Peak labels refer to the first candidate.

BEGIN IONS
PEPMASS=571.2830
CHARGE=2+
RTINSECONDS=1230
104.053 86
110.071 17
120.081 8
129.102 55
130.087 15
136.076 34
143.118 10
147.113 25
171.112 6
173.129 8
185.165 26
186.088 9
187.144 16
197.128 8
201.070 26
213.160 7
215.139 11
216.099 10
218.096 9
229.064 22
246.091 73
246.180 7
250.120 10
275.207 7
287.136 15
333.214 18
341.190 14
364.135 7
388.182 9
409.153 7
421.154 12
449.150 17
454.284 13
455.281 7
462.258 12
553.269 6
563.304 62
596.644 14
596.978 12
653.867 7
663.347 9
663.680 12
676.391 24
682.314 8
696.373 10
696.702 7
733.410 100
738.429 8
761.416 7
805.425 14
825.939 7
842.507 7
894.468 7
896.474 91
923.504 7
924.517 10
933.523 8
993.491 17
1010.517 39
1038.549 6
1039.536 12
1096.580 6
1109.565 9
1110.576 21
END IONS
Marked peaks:
147.113 y1
246.180 y2
333.214 y3
462.258 y4
563.304 y5
676.391 y6
733.410 y7
896.474 y8
1010.517 y9
246.091 b2
409.153 b3
129.102 y1-H2O
130.087 y1-NH3
993.491 y9-NH3
229.064 b2-NH3
449.150 b4-NH3
218.096 a2
143.118 int. GI-CO
171.112 int. GI
187.144 int. IT-CO
197.128 int. IT-H2O
215.139 int. IT
104.053 imm(M)
136.076 imm(Y)
Proposed sequence: MNYGITESVK (confidence 0.99)
PTMs: none; Intensity explained: 65%; Cleavages seen: 9 of 9; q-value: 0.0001; Protein's organism: Methanococcus maripaludis

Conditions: The study covers Nitratidesulfovibrio vulgaris str. Hildenborough and Methanococcus maripaludis S2. Experimental condition: treatment: monoculture; material: whole cells; medium: CCMA medium, anaerobic, 37 °C; time: stationary phase. Protein digestion was performed with trypsin. Instrument used: Orbitrap Exploris 480. Fragmentation used: HCD.